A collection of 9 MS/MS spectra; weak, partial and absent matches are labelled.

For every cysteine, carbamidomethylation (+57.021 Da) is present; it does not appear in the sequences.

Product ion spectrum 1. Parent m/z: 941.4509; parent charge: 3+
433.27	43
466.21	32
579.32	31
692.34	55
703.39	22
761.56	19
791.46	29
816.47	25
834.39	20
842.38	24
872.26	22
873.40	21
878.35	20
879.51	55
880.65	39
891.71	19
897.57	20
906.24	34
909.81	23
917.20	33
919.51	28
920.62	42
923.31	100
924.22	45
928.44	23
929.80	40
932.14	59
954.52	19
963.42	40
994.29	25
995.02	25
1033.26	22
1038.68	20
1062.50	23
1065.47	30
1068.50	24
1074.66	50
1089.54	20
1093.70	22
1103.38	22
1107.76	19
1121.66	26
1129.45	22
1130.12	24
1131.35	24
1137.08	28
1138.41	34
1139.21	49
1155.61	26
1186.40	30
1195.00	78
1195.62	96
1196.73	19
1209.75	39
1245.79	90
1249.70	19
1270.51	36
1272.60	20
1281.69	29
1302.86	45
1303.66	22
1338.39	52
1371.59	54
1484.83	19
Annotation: y4 433.27, y8 834.39, y9 963.42, y10 1062.50, b8 897.57, b10 1131.35, b17^2 929.80, b18^2 994.29, b19^2 1074.66, b21^2 1138.41, b22^2 1195.00, b23^2 1245.79, b24^2 1302.86, b25^2 1338.39, y8-H2O 816.47, y12-H2O 1272.60, b19-H2O^2 1065.47, b20^2 or a10 1103.38
Top hit: DLGIHTEMFSDSVVDLVECGAITNAK via the M+1 peak
Reliability: good
Lower-ranked matches: nothing close
Chemical formula: C120H193N31O43S2

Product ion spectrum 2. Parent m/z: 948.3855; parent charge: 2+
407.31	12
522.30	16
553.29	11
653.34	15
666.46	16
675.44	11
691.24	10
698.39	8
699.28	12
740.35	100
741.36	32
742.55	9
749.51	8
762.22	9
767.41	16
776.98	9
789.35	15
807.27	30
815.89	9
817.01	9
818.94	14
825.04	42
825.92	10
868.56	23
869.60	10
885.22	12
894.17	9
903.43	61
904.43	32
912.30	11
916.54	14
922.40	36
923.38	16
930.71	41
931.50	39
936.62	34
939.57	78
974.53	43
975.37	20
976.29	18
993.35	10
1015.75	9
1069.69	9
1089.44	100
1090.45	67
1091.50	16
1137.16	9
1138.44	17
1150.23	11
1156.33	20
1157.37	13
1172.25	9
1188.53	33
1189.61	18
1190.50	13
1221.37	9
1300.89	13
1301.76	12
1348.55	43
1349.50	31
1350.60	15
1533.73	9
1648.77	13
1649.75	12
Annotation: y3 407.31, y4 522.30, y5 653.34, y6 740.35, y7 903.43, y8 974.53, y9 1089.44, y10 1188.53, y11 1348.55, y13 1533.73, y13^2 767.41, y14 1648.77, y14^2 825.04, y15^2 868.56, b7 807.27, b8 922.40, b9 993.35, b10 1156.33, b6-NH3 691.24, b7-H2O 789.35, b10-H2O 1138.44, prec-H2O^2 939.57, y6 13C 741.36, y7 13C 904.43, b8 13C 923.38, y9 13C 1090.45, b10 13C 1157.37, y10 13C 1189.61, y11 13C 1349.50, y14 13C 1649.75
Top hit: CSN(+0.98)GQCVDAYSMDLFK
Reliability: firm
Lower-ranked matches: nothing close
Chemical formula: C78H118N20O29S3

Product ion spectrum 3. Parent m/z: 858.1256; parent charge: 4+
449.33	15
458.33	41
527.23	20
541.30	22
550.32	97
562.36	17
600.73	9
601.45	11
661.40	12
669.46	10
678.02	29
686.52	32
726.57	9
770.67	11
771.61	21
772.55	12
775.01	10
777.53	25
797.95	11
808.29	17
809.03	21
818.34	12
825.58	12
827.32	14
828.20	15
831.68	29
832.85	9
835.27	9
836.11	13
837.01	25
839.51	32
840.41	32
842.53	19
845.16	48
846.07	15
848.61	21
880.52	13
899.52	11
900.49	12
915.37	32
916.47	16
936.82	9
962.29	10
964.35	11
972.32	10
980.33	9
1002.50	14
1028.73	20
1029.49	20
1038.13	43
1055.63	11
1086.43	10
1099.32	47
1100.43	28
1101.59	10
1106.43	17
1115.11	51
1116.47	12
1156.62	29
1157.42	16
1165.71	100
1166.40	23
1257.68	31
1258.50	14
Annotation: y7 818.34, y8 915.37, y8^2 458.33, y9 1002.50, y10 1099.32, y10^2 550.32, y16^2 880.52, y19^2 1038.13, b5 527.23, b12^2 678.02, b13^2 726.57, b15^2 835.27, b20^2 1115.11, b21^2 1165.71, b23^2 1257.68, y8 13C 916.47, y10 13C 1100.43
Top hit: KVEVAPEEEDNNPFAEDADETPSPSQEDSPR via the M+1 peak
Reliability: fair
Lower-ranked matches: KVEVAPEEEDNN(+0.98)PFAEDADETPSPSQEDSPR [speculative]; KVEVAPEEEDN(+0.98)NPFAEDADETPSPSQEDSPR [speculative]
Protein's organism: Magallana gigas

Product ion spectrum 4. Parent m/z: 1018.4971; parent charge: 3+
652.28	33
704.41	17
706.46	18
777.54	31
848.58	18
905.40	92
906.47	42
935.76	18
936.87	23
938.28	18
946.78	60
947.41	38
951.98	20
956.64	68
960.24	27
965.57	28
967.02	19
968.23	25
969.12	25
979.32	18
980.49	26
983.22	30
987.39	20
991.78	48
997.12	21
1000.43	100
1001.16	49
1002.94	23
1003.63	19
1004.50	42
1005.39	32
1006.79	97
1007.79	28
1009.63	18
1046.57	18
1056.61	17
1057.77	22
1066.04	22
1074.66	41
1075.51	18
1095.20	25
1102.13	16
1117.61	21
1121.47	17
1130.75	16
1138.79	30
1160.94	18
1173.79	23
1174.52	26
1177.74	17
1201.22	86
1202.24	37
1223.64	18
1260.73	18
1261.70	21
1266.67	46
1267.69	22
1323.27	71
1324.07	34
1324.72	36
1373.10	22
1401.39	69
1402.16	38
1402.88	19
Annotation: y7 706.46, y8 777.54, y9 848.58, y10 905.40, y11 1004.50, y12 1117.61, y19^2 1002.94, y21^2 1095.20, y23^2 1201.22, y24^2 1266.67, y25^2 1323.27, y26^2 1373.10, y27^2 1401.39, b6 652.28, b11 1177.74, b19^2 1074.66, b21^2 1138.79, b22^2 1174.52, y10 13C 906.47, y11 13C 1005.39
Top hit: NHGVIMPDANKENCLNQLVGAAFGAAGQR via the M+1 peak
Reliability: fair
Lower-ranked matches: N(+0.98)HGVIMPDANKENCLNQLVGAAFGAAGQR [speculative]; NHGVIMPDANKEN(+0.98)CLNQLVGAAFGAAGQR [speculative]

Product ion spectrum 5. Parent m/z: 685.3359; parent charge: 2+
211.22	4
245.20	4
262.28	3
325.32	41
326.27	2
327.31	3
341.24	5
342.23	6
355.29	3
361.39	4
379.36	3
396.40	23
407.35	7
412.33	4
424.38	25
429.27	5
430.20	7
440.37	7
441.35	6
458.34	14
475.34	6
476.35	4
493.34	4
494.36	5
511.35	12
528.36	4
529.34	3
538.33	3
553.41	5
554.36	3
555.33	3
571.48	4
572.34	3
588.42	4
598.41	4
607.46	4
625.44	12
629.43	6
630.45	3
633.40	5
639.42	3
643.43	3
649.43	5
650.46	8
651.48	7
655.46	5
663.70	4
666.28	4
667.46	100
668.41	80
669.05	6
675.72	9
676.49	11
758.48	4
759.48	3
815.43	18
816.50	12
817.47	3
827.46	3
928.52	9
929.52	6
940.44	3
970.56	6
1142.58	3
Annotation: y4 424.38, y5 538.33, y6 667.46, y7 827.46, y8 940.44, b2 245.20, b4 429.27, y6-H2O 649.43, y6-H2O^2 325.32, b8-NH3 928.52, prec-H2O^2 675.72, b8-NH3 13C 929.52
Top hit: MIAILCENYGGK via the M+1 peak
Reliability: fair
Lower-ranked matches: nothing close

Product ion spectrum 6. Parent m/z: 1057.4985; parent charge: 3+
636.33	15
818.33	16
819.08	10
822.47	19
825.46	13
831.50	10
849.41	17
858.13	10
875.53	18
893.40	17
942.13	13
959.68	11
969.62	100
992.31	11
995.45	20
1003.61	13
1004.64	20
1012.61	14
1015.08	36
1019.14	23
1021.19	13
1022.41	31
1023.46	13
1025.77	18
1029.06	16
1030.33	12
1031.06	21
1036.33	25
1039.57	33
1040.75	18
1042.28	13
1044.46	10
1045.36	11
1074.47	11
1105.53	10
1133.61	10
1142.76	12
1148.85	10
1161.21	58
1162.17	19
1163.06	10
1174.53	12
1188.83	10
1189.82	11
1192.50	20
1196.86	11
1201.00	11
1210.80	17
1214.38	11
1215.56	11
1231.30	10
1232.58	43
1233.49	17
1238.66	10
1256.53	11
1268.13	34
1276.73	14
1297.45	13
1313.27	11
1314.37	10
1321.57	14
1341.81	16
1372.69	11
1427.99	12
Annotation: y5 636.33, y6 822.47, y7 893.40, y8 1022.41, y10 1297.45, y14^2 875.53, y16^2 969.62, y17^2 1019.14, y20^2 1161.21, y21^2 1210.80, y23^2 1341.81, b8 849.41, b11 1133.61, b12 1232.58, b20^2 1074.47, b22^2 1174.53, b12-NH3 1215.56, a11 1105.53, y8 13C 1023.46, b12 13C 1233.49
Top hit: ASDDVFDVGNLVSTNPIQQFEAWFNEAR via the M+1 peak
Reliability: good
Lower-ranked matches: nothing close
Chemical formula: C141H205N37O47

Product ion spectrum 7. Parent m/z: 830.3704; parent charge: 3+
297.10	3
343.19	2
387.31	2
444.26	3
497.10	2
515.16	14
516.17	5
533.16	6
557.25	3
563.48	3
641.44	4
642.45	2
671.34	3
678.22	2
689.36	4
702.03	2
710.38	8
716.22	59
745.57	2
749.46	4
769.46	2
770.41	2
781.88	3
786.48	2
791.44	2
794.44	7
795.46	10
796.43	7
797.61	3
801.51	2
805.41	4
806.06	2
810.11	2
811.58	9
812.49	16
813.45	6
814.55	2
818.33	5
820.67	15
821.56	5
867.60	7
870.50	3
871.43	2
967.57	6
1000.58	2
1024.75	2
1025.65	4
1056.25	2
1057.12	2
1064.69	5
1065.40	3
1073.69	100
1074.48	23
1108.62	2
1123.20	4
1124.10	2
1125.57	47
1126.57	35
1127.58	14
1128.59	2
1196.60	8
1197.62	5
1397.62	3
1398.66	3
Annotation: y5 557.25, y6 671.34, y13^2 702.03, y14^2 745.57, y15^2 810.11, y16^2 867.60, y18^2 967.57, y20^2 1073.69, y20^3 716.22, y21^2 1123.20, b3 343.19, b8 870.50, b8 13C 871.43
Top hit: ENVPDSLDESDKSNDATNPTPDK via the M+1 peak
Reliability: firm
Lower-ranked matches: nothing close
Chemical formula: C100H158N28O46; Protein's organism: Magallana gigas

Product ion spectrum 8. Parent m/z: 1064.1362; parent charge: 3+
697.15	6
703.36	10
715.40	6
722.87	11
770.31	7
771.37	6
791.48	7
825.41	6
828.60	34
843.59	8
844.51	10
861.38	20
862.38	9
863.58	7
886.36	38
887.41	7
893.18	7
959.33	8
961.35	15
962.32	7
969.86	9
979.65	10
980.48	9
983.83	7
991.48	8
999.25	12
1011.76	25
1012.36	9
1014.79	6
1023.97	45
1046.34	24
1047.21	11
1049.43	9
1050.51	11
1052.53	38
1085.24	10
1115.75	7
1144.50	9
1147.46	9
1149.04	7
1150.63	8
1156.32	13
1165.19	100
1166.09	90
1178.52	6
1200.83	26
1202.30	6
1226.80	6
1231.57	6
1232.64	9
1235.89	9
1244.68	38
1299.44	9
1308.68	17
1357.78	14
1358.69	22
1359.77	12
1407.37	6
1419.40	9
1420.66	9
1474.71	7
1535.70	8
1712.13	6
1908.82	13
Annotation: y9 961.35, y14^2 722.87, y16^2 828.60, y17^2 886.36, y20^2 1023.97, y23^2 1165.19, y24^2 1200.83, y25^2 1244.68, y26^2 1308.68, b6 703.36, b8 861.38, b12 1231.57, b22^2 1115.75, b8-NH3 844.51, b8 13C 862.38, y9 13C 962.32
Top hit: SVFQLQSAPGESSTDPN(+0.98)PADEAGEEESADPK
Reliability: fair
Lower-ranked matches: nothing close

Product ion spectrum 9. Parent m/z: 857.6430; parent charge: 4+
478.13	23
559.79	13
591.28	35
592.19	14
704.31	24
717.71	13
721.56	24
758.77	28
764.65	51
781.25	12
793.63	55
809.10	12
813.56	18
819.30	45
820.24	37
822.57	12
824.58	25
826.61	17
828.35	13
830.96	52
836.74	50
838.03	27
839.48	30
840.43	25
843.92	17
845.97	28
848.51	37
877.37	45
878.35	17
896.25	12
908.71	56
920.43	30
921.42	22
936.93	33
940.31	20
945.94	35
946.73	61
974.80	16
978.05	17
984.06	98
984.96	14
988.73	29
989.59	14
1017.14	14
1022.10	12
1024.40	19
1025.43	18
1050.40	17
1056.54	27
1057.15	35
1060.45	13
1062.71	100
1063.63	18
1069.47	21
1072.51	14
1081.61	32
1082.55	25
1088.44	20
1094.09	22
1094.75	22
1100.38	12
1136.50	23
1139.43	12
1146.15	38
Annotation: y4 478.13, y5 591.28, y6 704.31, y8 920.43, y10 1136.50, y26^3 945.94, y29^3 1062.71, b15^2 838.03, b18^2 988.73, b19^2 1017.14, b20^2 1081.61, b21^2 1146.15, b21^3 764.65, b22^3 793.63, b23^3 836.74, b25^3 908.71, b27^3 984.06, y7 or y15^2 819.30, y8 13C 921.42
Top hit: LQPRPPAEGVQKEDEDADGEESETDIIDDTK via the M+1 peak
Reliability: tentative
Lower-ranked matches: LQPRPPAEGVQ(+0.98)KEDEDADGEESETDIIDDTK [speculative]
Deamidation and a 13C precursor both add about 1 Da.

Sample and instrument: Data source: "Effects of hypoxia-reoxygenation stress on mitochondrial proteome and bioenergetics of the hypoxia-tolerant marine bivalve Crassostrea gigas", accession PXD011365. The sample was sourced from Magallana gigas. The study asks how hypoxia-reoxygenation stress changes mitochondrial function and the mitochondrial proteome and phosphoproteome of the hypoxia-tolerant Pacific oyster. Gill mitochondria from oysters exposed to normoxia (control), 24 h hypoxia, or hypoxia followed by 1 h reoxygenation were analysed. Total mitochondrial proteome (n=3 per condition) and phosphoprotein-enriched fractions (n=5 per condition) were measured. Peptides were produced with trypsin as the protease. MS2 resolution: low (0.5 m/z tolerance).